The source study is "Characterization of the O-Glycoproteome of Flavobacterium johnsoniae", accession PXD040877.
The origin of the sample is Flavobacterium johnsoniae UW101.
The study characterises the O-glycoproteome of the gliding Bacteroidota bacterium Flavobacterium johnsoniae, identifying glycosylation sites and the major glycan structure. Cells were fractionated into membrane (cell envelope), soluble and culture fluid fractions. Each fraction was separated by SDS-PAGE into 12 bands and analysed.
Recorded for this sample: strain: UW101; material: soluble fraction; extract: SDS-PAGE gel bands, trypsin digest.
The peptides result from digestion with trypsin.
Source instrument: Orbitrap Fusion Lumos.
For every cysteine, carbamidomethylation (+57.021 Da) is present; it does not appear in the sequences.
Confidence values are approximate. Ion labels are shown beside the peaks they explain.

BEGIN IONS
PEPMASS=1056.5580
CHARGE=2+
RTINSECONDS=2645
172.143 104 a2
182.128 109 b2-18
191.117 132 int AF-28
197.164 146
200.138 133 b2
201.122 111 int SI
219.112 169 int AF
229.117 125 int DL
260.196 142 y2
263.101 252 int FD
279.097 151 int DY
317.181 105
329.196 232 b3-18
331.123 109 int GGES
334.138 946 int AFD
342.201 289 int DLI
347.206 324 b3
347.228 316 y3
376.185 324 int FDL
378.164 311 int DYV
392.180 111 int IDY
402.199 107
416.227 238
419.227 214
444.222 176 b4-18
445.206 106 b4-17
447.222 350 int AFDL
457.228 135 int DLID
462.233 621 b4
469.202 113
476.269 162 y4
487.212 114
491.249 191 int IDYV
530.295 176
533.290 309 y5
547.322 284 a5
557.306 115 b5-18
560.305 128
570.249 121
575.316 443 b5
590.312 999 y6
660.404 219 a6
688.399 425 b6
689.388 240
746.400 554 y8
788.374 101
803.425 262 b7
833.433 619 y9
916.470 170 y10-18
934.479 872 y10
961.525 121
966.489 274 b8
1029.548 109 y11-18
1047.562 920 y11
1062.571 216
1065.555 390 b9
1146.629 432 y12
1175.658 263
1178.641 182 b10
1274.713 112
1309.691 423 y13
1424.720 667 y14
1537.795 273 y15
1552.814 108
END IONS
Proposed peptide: KAFDLIDYVITSGVGGESIK - 99%
Molecular formula: C96H154N22O31; Theoretical neutral mass: 2111.1150 Da; Precursor mass error: -6.4 ppm; Cleavages seen: 16 of 19; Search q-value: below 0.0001; Source protein: SusC-like TonB-dependent receptor (Fjoh_2894, A5FFV0); Species: Flavobacterium johnsoniae; Measured neutral mass: 2111.101 Da; Stretches of unproven order: K1-A2, G13-V14, I19-K20